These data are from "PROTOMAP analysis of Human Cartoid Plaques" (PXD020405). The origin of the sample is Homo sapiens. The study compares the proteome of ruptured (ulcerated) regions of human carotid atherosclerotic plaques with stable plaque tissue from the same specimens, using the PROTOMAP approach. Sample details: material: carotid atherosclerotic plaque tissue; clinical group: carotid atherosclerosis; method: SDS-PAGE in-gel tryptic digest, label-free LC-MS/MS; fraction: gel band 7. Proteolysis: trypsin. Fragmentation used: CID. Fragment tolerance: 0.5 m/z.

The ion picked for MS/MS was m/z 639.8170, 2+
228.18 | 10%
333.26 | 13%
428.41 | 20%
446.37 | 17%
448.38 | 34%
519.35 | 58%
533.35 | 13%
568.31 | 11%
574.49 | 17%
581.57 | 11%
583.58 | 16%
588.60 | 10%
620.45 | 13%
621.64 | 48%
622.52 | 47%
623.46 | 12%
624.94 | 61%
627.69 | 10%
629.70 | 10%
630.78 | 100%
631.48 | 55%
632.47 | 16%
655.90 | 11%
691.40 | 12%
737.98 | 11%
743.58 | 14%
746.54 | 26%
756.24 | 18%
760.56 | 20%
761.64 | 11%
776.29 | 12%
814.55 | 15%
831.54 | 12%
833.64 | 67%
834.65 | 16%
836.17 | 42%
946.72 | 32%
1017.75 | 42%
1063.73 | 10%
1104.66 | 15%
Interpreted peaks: 630.78 [precursor-H2O++], 833.64 [y7], 519.35 [y4], 1017.75 [y9], 448.38 [y3], 946.72 [y8], 746.54 [y6], 760.56 [b7], 428.41 [b4-H2O], 446.37 [b4], 834.65 [y7 M+1], 632.47 [y5], 814.55 [b8-NH3], 1104.66 [b10], 333.26 [b3], 533.35 [b5], 831.54 [b8], 761.64 [b7 M+1]
Candidates, best first:
#1 SC[Propionamide]ALSNLAC[Carbamidomethyl]IR 75%